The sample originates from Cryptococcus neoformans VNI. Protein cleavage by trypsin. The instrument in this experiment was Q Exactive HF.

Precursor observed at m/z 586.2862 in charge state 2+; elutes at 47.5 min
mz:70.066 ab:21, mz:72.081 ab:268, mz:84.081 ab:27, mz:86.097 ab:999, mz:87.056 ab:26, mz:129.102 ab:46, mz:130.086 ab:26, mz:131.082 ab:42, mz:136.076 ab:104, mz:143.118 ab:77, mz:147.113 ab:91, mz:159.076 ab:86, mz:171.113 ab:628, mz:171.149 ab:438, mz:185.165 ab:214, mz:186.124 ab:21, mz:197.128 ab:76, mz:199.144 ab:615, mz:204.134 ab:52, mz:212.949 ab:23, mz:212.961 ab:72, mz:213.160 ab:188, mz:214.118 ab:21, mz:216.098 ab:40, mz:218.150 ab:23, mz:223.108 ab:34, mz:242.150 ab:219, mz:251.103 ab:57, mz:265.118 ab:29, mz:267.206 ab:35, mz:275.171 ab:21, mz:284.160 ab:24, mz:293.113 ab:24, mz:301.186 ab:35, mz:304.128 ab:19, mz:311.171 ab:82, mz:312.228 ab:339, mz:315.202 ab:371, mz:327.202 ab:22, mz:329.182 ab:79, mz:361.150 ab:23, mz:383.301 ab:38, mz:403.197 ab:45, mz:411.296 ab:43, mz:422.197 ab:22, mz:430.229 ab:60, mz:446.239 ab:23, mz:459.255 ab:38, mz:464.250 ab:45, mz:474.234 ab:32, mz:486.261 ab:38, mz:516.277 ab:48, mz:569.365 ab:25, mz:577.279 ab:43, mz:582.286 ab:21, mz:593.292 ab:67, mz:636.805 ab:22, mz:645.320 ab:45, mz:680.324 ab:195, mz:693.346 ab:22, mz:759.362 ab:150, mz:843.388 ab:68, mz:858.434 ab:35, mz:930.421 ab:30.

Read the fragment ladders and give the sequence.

A neutral mass of 1170.558 Da follows from the precursor at m/z 586.2862 with charge 2+.

The y ions, taken from the C-terminus, build up from water plus a proton (19.018):
y1 147.113: +128.095 = K
y2 218.150: +71.037 = A
y3 315.202: +97.052 = P
y4 430.229: +115.027 = D
y5 593.292: +163.063 = Y
y6 680.324: +87.032 = S
y7 843.388: +163.064 = Y
y8 930.421: +87.033 = S
MH+ minus the last y ion: 241.14 = a gap (could be L/I + Q, in either order)

Take a proton (1.007) as the start and read the b series from the N-terminus:
b2 171.113: +170.106 = a gap (could be A + V, or G + L/I, in either order)
b3 242.150: +71.037 = A
b4 329.182: +87.032 = S

Sequence with mass gaps: [170.106]ASYSYDPAK.

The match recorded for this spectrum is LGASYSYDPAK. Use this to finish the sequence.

170.106 = LG (calculated 170.106)
The peptide's calculated mass is 1170.556 Da.

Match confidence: 99%
Labelled peaks: y1+ (147.113), y2+ (218.150), y3+ (315.202), y4+ (430.229), y5+ (593.292), y6+ (680.324), y7+ (843.388), y7++ (422.197), y8+ (930.421), b2+ (171.113), b3+ (242.150), b4+ (329.182), y1-H2O+ (129.102), y1-NH3+ (130.086), b4-H2O+ (311.171), b5-H2O+ (474.234), a2+ (143.118), a4+ (301.186), prec-H2O++ (577.279), internal AS-CO (131.082), internal AS (159.076), internal GAS (216.098), internal SY-CO (223.108), internal SY (251.103), immonium P (70.066), immonium K-NH3 (84.081), immonium L/I (86.097), immonium Y (136.076)
Likely also present: VVLVNEGPSAGK [z=2] - b2+ (199.144), y2+ (204.134), y3+ (275.171), b3+ (312.228), b4+ (411.296), y5+ (459.255), y6+ (516.277), y7+ (645.320), y8+ (759.362), y9+ (858.434)